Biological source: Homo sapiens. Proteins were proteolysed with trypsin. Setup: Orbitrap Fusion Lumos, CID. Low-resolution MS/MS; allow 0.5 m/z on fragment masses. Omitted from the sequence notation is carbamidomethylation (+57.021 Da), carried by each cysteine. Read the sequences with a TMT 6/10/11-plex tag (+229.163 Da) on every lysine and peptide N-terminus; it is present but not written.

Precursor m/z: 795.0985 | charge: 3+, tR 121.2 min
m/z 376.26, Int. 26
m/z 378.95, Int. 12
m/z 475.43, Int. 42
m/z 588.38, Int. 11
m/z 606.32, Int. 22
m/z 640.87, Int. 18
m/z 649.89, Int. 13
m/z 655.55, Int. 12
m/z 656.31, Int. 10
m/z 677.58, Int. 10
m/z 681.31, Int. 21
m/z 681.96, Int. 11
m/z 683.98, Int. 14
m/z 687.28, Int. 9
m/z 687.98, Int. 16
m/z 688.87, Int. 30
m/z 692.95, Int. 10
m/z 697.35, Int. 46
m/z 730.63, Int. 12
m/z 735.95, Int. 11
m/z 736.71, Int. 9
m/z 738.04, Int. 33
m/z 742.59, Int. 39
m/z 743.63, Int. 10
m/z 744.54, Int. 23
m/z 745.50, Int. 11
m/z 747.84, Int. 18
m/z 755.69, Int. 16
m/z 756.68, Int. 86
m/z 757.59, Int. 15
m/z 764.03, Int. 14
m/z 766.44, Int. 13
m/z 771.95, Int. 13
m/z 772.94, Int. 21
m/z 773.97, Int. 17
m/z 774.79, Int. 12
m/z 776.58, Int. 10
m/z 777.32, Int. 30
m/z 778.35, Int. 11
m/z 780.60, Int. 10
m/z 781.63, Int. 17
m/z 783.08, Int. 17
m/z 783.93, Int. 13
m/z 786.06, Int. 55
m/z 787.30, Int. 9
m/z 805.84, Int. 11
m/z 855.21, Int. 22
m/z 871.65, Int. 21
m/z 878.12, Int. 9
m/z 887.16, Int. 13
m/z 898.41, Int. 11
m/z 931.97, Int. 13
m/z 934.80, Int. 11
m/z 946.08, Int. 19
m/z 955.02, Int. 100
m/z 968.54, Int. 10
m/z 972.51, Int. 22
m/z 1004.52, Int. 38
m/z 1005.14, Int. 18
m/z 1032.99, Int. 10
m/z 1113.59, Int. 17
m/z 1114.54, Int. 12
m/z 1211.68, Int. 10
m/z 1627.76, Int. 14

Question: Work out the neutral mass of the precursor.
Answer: It comes to 2382.274 Da, via (m/z − 1.00728) × 3.

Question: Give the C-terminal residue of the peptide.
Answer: Residue: lysine (K).

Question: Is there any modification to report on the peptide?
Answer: Yep: oxidation on M3.

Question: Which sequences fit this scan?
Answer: SDM(ox)YILNESLTDPAIVK
Posterior probability: 0.99

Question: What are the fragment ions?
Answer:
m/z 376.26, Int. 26 y(1)
m/z 378.95, Int. 12 y(5)++
m/z 475.43, Int. 42 y(2)
m/z 588.38, Int. 11 y(3)
m/z 606.32, Int. 22 b(8)++
m/z 640.87, Int. 18 b(9)-H2O++
m/z 649.89, Int. 13 b(9)++
m/z 655.55, Int. 12 unknown
m/z 656.31, Int. 10 unknown
m/z 677.58, Int. 10 unknown
m/z 681.31, Int. 21 unknown
m/z 681.96, Int. 11 unknown
m/z 683.98, Int. 14 unknown
m/z 687.28, Int. 9 unknown
m/z 687.98, Int. 16 unknown
m/z 688.87, Int. 30 unknown
m/z 692.95, Int. 10 unknown
m/z 697.35, Int. 46 b(10)-H2O++
m/z 730.63, Int. 12 unknown
m/z 735.95, Int. 11 unknown
m/z 736.71, Int. 9 unknown
m/z 738.04, Int. 33 unknown
m/z 742.59, Int. 39 b(4)
m/z 743.63, Int. 10 b(4) M+1
m/z 744.54, Int. 23 unknown
m/z 745.50, Int. 11 unknown
m/z 747.84, Int. 18 unknown
m/z 755.69, Int. 16 unknown
m/z 756.68, Int. 86 y(5)
m/z 757.59, Int. 15 y(5) M+1
m/z 764.03, Int. 14 unknown
m/z 766.44, Int. 13 unknown
m/z 771.95, Int. 13 unknown
m/z 772.94, Int. 21 unknown
m/z 773.97, Int. 17 unknown
m/z 774.79, Int. 12 unknown
m/z 776.58, Int. 10 unknown
m/z 777.32, Int. 30 unknown
m/z 778.35, Int. 11 unknown
m/z 780.60, Int. 10 unknown
m/z 781.63, Int. 17 unknown
m/z 783.08, Int. 17 unknown
m/z 783.93, Int. 13 unknown
m/z 786.06, Int. 55 unknown
m/z 787.30, Int. 9 unknown
m/z 805.84, Int. 11 unknown
m/z 855.21, Int. 22 unknown
m/z 871.65, Int. 21 y(6)
m/z 878.12, Int. 9 unknown
m/z 887.16, Int. 13 unknown
m/z 898.41, Int. 11 b(14)++
m/z 931.97, Int. 13 unknown
m/z 934.80, Int. 11 unknown
m/z 946.08, Int. 19 b(15)-H2O++
m/z 955.02, Int. 100 b(15)++
m/z 968.54, Int. 10 b(6)
m/z 972.51, Int. 22 y(7)
m/z 1004.52, Int. 38 b(16)++
m/z 1005.14, Int. 18 unknown
m/z 1032.99, Int. 10 unknown
m/z 1113.59, Int. 17 unknown
m/z 1114.54, Int. 12 unknown
m/z 1211.68, Int. 10 b(8)
m/z 1627.76, Int. 14 b(12)

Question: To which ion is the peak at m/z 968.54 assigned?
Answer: The signal at m/z 968.54 corresponds to b(6), namely the first 6 residues (SDMYIL), charge 1+.